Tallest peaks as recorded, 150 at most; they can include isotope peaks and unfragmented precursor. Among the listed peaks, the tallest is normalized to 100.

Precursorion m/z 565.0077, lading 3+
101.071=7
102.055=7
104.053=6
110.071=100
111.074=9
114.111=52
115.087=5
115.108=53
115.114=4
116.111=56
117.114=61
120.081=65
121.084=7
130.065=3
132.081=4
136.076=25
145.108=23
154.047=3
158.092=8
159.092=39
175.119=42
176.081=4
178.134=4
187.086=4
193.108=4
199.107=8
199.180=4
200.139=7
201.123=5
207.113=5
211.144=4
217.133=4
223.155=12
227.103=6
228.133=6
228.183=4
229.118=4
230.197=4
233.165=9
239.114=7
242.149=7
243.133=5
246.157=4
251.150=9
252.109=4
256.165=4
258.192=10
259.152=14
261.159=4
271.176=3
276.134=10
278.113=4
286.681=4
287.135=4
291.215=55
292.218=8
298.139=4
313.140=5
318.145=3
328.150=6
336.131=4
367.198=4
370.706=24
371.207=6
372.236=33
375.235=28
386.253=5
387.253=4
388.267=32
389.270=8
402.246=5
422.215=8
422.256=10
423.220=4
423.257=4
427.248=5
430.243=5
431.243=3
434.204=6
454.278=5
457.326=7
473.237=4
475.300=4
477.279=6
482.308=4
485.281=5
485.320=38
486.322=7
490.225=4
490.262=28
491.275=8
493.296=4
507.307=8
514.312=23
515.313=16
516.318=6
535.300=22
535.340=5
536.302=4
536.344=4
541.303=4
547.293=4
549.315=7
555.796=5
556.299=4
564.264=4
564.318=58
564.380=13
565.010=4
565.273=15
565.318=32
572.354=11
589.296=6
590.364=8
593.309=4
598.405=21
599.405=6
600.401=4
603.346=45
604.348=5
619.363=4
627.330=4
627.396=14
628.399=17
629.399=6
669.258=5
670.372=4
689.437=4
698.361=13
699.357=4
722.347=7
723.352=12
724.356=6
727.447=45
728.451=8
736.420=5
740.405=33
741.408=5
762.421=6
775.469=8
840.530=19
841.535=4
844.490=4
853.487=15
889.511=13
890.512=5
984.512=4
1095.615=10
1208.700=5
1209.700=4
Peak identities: 102.055 imm(E); 110.071 imm(H); 111.074 imm(H) isotope; 114.111 reporter; 115.108 reporter; 115.114 reporter; 116.111 reporter; 117.114 reporter; 145.108 tag ion; 158.092 y1-NH3+; 175.119 y1+; 201.123 internal-TV; 223.155 internal-LH-CO; 229.118 internal-ID; 243.133 internal-IE; 251.150 internal-LH; 259.152 b1+; 370.706 y6++; 371.207 y6++ isotope; 372.236 b2+; 375.235 y3+; 427.248 y7++; 457.326 a3+; 473.237 y4-NH3+; 485.320 b3+; 486.322 b3+ isotope; 490.262 y4+; 565.010 precursor+++; 598.405 b4+; 599.405 b4+ isotope; 603.346 y5+; 604.348 y5+ isotope; 727.447 b5+; 728.451 b5+ isotope; 740.405 y6+; 741.408 y6+ isotope; 840.530 b6+; 841.535 b6+ isotope; 853.487 y7+; 1095.615 y9+; 1208.700 y10+; 1209.700 y10+ isotope
Peptide: [iTRAQ4plex]-NLIIELLHIDTVR [0.99]
Mods: an iTRAQ 4-plex tag on the N-terminus
Monoisotopic mass: 1692.0056 Da
Precursor error: -2.5 ppm
Matched intensity: 48%
Bonds covered: 11 of 12
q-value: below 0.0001
Source protein: Protein FAM186A (FAM186A, Q9D9R9)
Location: 1580-1592
Taxon: Mus musculus
Neutral mass: 1692.001 Da

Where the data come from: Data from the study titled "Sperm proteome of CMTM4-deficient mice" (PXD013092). The sample was prepared from Mus musculus. Sample details: material: sperm; itraq mix: Cmtm4 knockout and wild type. The enzyme used for digestion was trypsin. Instrument of acquisition: Q Exactive.